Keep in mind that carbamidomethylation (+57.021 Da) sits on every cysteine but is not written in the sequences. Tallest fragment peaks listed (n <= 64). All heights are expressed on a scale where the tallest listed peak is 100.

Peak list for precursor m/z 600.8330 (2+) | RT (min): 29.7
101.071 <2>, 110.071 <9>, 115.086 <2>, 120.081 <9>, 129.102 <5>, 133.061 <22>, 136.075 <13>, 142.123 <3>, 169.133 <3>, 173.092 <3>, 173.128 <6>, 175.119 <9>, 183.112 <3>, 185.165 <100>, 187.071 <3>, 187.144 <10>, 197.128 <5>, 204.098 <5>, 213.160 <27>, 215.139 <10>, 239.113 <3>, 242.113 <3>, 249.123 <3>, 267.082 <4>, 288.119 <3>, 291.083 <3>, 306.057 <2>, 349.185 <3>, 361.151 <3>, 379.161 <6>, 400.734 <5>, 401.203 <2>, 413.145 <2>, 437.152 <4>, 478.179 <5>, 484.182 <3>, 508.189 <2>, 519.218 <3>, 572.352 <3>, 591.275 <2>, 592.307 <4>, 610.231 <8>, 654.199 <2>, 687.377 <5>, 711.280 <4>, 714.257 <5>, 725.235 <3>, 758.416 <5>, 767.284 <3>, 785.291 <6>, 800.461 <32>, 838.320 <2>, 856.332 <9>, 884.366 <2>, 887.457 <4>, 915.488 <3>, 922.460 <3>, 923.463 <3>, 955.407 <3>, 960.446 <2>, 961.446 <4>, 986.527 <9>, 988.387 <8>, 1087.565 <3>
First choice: ITADPGSVSVVR, probable, 90%
Formula: C51H89N15O18
Theoretical neutral mass: 1199.6510 Da
Explained intensity: 21%
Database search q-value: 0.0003
Protein match: Conserved protein (Rv2135c, O06240)
Residues: 174-185
Precursor neutral mass: 1199.651 Da
Residues the ladder does not order: P5-V11
Ion assignments: 175.12 is y1; 800.46 is y8; 400.73 is y8^2; 915.49 is y9; 986.53 is y10; 1087.57 is y11; 215.14 is b2; 401.20 is b4; 197.13 is b2-H2O; 187.14 is a2; 242.11 is int. PGS; 288.12 is int. TAD

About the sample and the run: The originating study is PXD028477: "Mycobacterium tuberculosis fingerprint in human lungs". The study covers Homo sapiens and Mycobacterium tuberculosis H37Rv. The sample: material: exhaled breath condensate; extract: total protein, trypsin digest. The digestion used trypsin. Source instrument: Q Exactive HF-X.